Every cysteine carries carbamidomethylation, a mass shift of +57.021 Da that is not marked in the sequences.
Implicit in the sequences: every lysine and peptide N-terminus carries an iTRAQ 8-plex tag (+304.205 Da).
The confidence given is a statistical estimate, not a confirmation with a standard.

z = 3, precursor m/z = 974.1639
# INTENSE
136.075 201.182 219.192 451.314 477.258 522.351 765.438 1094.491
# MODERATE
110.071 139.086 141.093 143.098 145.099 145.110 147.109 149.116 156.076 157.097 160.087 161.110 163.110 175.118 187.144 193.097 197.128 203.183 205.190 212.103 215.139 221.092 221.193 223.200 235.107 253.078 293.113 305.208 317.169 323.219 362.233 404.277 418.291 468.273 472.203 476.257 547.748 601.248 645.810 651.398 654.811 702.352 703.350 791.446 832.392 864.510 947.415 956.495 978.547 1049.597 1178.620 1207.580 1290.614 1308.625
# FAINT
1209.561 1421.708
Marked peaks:
* 451.314 = y1
* 522.351 = y2
* 651.398 = y3
* 765.438 = y4
* 864.510 = y5
* 978.547 = y6
* 1049.597 = y7
* 1178.620 = y8
* 362.233 = b1
* 477.258 = b2
* 703.350 = b4
* 832.392 = b5
* 947.415 = b6
* 1094.491 = b7
* 1207.580 = b8
* 1308.625 = b9
* 1421.708 = b10
* 1290.614 = b9-H2O
* 187.144 = int IT-CO
* 193.097 = int GY-CO
* 197.128 = int IT-H2O
* 215.139 = int IT
* 221.092 = int GY
* 293.113 = int YE
* 136.075 = immonium Y
What it could be:
* GDPEEN[Deamidated]FITITGYEANVNEAK	0.99
PTMs: deamidation on N6; Chemical formula: C114[13C]14H198N30[15N]2O45; Monoisotopic mass: 2919.4599 Da; Matched intensity: 52%; Order not shown by the fragments: P3-E4, T11-Y13

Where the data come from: The sample was taken from Penaeus vannamei. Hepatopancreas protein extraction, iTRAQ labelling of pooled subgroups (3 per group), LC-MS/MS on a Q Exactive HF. Experimental condition: material: hepatopancreas; treatment: white spot syndrome virus infection; time: 12 h post infection. Protein cleavage by trypsin. Which instrument? Q Exactive HF.